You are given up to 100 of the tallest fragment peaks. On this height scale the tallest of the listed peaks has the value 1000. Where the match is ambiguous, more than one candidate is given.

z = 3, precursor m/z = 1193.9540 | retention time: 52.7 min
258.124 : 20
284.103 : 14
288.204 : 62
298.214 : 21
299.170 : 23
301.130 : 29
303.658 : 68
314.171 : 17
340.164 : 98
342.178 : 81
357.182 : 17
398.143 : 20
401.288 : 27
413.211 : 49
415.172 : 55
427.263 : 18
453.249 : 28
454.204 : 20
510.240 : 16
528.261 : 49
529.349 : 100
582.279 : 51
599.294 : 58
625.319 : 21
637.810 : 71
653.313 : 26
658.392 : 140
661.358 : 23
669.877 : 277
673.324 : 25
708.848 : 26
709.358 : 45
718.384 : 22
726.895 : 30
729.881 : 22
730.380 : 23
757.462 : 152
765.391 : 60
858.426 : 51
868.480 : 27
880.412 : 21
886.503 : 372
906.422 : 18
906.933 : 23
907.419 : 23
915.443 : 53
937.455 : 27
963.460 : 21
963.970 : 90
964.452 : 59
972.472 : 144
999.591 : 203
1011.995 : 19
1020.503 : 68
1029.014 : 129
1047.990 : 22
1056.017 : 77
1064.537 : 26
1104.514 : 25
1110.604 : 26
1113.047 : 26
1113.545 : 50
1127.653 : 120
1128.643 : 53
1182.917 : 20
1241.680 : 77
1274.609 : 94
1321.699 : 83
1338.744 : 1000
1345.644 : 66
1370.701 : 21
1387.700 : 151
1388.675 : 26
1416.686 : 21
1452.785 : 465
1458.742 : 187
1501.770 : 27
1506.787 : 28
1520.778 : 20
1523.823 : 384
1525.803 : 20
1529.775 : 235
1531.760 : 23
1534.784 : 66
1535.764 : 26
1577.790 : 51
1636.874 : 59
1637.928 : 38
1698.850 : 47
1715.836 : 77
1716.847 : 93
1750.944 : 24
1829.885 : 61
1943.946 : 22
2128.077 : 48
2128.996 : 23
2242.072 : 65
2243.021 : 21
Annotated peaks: no assignments
Putative IDs: unknown

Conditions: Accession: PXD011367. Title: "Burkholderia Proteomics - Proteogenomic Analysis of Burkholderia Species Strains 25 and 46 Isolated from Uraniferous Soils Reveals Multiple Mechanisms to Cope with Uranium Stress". The sample was sourced from Burkholderia sp. H5.7(2011). Sample details: strain: SRS-46; genome: SAMN08567954; material: cells; treatment: untreated (no uranium); dose: 0 µM uranium; time: 1 day; medium: 4 M medium with 0.04% yeast extract. The sample was digested using trypsin. MS used: Q Exactive.